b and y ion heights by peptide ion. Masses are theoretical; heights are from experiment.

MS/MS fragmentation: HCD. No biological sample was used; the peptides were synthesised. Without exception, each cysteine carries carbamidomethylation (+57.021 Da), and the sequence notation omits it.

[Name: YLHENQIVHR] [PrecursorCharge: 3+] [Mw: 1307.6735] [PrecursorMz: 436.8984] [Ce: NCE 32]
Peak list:
156.59 = 5 <y2^2>
175.12 = 51 <y1>
206.13 = 6 <y3^2>
262.67 = 2 <y4^2>
277.15 = 4 <b2>
312.18 = 43 <y2>
329.15 = 6 <b5^2>
393.18 = 5 <b6^2>
411.25 = 100 <y3>
414.21 = 11 <b3>
448.24 = 2 <y7^2>
499.26 = 3 <b8^2>
516.77 = 25 <y8^2>
524.33 = 23 <y4>
543.26 = 9 <b4>
573.31 = 4 <y9^2>
652.39 = 3 <y5>
657.30 = 14 <b5>
766.43 = 12 <y6>
785.36 = 24 <b6>
895.47 = 13 <y7>
898.44 = 2 <b7>
END

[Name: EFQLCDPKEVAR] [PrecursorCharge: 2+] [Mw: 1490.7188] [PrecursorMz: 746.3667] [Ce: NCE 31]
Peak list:
175.12 = 8 <y1>
246.16 = 6 <y2>
277.12 = 6 <b2>
345.22 = 9 <y3>
350.21 = 8 <y6^2>
405.18 = 26 <b3>
474.27 = 7 <y4>
487.74 = 7 <y8^2>
518.26 = 5 <b4>
544.28 = 10 <y9^2>
602.36 = 2 <y5>
608.31 = 15 <y10^2>
678.29 = 1 <b5>
681.85 = 10 <y11^2>
699.41 = 100 <y6>
793.32 = 3 <b6>
814.44 = 22 <y7>
974.47 = 47 <y8>
1087.56 = 32 <y9>
1147.51 = 2 <b9>
1215.61 = 8 <y10>
END

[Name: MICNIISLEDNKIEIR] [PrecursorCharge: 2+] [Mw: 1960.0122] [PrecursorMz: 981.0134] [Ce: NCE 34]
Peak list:
175.12 = 18 <y1>
245.13 = 20 <b2>
288.20 = 31 <y2>
405.16 = 19 <b3>
417.25 = 12 <y3>
519.21 = 30 <b4>
530.33 = 7 <y4>
608.83 = 6 <y10^2>
632.29 = 25 <b5>
772.47 = 43 <y6>
887.49 = 19 <y7>
1016.54 = 28 <y8>
1129.62 = 22 <y9>
1216.65 = 100 <y10>
1329.74 = 90 <y11>
1442.82 = 14 <y12>
1556.86 = 14 <y13>
1716.89 = 8 <y14>
END

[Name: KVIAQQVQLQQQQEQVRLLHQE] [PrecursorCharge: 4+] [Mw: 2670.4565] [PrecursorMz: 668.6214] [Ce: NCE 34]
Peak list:
148.06 = 18 <y1>
228.17 = 11 <b2>
270.68 = 25 <b5^2>
276.12 = 31 <y2>
334.71 = 31 <b6^2>
341.25 = 39 <b3>
384.24 = 12 <b7^2>
398.23 = 3 <y6^2>
412.29 = 28 <b4>
413.18 = 64 <y3>
427.23 = 9 <y10^3>
447.76 = 4 <y7^2>
448.27 = 10 <b8^2>
504.81 = 5 <b9^2>
511.79 = 5 <y8^2>
526.26 = 9 <y4>
540.35 = 38 <b5>
555.29 = 5 <y13^3>
576.31 = 16 <y9^2>
639.35 = 7 <y5>
640.34 = 17 <y10^2>
668.41 = 100 <b6>
668.69 = 33 <y16^3>
704.37 = 22 <y11^2>
767.48 = 44 <b7>
795.45 = 26 <y6>
832.43 = 26 <y13^2>
888.97 = 32 <y14^2>
889.48 = 27 <b15^2>
894.52 = 12 <y7>
895.54 = 40 <b8>
953.00 = 14 <y15^2>
1002.53 = 5 <y16^2>
1008.62 = 8 <b9>
1022.57 = 12 <y8>
1151.62 = 13 <y9>
1279.68 = 10 <y10>
1407.73 = 3 <y11>
END

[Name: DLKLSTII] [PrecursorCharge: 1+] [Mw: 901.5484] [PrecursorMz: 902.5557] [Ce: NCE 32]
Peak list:
132.10 = 4 <y1>
229.12 = 11 <b2>
245.19 = 10 <y2>
357.21 = 28 <b3>
470.30 = 100 <b4>
546.35 = 3 <y5>
557.33 = 36 <b5>
658.38 = 25 <b6>
674.44 = 17 <y6>
771.46 = 17 <b7>
787.53 = 4 <y7>
END

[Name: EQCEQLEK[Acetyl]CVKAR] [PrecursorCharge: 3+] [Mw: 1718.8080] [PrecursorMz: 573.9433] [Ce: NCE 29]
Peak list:
175.12 = 5 <y1>
246.16 = 8 <y2>
258.11 = 10 <b2>
317.18 = 6 <y5^2>
374.25 = 9 <y3>
402.23 = 24 <y6^2>
418.14 = 11 <b3>
466.75 = 32 <y7^2>
473.32 = 6 <y4>
523.29 = 58 <y8^2>
587.32 = 34 <y9^2>
633.35 = 14 <y5>
651.85 = 44 <y10^2>
731.86 = 100 <y11^2>
803.46 = 14 <y6>
932.50 = 13 <y7>
1045.58 = 8 <y8>
1173.64 = 3 <y9>
END

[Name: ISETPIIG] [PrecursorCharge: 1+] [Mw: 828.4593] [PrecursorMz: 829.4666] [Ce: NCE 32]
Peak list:
189.12 = 20 <y2>
201.12 = 16 <b2>
302.21 = 5 <y3>
330.17 = 9 <b3>
399.26 = 100 <y4>
431.21 = 26 <b4>
500.31 = 8 <y5>
528.27 = 38 <b5>
641.35 = 26 <b6>
754.43 = 10 <b7>
END